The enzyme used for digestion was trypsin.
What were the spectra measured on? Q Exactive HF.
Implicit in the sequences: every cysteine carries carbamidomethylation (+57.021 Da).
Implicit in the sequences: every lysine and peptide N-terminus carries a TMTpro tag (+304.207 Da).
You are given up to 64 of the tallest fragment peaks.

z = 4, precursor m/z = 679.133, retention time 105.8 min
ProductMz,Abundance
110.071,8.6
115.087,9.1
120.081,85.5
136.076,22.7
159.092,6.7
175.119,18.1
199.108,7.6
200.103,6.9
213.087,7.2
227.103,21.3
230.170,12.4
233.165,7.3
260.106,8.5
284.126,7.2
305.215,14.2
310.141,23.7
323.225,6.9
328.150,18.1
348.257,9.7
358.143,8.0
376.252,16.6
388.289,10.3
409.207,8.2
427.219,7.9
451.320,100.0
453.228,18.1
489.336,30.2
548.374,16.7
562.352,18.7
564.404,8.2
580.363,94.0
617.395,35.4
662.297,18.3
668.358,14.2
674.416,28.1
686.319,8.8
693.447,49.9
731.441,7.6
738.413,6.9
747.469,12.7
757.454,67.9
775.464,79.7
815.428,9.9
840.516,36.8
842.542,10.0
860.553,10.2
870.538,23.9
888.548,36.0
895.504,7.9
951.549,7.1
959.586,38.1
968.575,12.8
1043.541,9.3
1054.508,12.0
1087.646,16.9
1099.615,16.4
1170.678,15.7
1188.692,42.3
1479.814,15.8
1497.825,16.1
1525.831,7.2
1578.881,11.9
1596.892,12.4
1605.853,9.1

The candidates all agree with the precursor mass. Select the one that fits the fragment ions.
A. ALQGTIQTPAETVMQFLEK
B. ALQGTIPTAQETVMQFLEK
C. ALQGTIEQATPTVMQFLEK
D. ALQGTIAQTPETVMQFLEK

D, which is ALQGTIAQTPETVMQFLEK.

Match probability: 99%
Assigned peaks: imm(F) 120.081; internal TP 199.108; internal AQ 200.103; internal PE 227.103; internal MQ 260.106; cleaved tag 305.215; internal TPE-H2O 310.141; internal TPE 328.150; a1 348.257; b1 376.252; internal PETV 427.219; y1 451.320; b2 489.336; y2-H2O 562.352; y2 580.363; b3 617.395; b4 674.416; internal PETVMQ 686.319; y3 693.447; a5 747.469; b5-H2O 757.454; b5 775.464; y4 840.516; a6 860.553; b6-H2O 870.538; b6 888.548; y5-NH3 951.549; b7 959.586; y5 968.575; b8 1087.646; y6 1099.615; b9-H2O 1170.678; b9 1188.692; b12-H2O 1497.825; y10 1525.831; b13-H2O 1596.892